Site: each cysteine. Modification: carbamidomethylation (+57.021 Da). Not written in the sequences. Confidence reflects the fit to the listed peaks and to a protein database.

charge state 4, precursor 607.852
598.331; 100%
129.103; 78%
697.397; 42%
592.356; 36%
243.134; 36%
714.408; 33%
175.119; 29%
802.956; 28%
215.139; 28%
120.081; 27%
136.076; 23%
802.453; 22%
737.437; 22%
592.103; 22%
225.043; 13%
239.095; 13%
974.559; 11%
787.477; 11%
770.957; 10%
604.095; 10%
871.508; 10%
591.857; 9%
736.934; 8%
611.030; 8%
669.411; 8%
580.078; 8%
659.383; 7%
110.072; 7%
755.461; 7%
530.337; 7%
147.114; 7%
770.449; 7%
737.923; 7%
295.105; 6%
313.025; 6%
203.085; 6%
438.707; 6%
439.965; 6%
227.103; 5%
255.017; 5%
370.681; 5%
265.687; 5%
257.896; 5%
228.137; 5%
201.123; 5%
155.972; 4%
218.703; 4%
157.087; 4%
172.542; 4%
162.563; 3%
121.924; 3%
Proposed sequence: RVQVDVKMAILQIM(+15.99)KELNKR (strong) / RVQVDVKM(+15.99)AILQIMKELNKR (very weak)
Too few site-determining ions to place the modification firmly.
Molecular formula: C105H190N32O29S2
Explained intensity: 43%
Species: Homo sapiens
Order taken from the database: R1-D5, A9-M14, L17-K19
Ion assignments, taking the likeliest candidate: y1 (175.119), y4 (530.337), parent-CH4SO++++ (591.857), parent-CH4SO++++ M+1 (592.103), parent-CH4SO++++ M+2 (592.356), b5 (598.331), y15+++ (611.030), y5 (659.383), b6 (697.397), y12++ (736.934), y6-NH3 (770.449), y6 (787.477), y13++ (802.453), y13++ M+1 (802.956)

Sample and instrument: Taxon: Homo sapiens. Proteolysis: trypsin. Acquired with HCD fragmentation.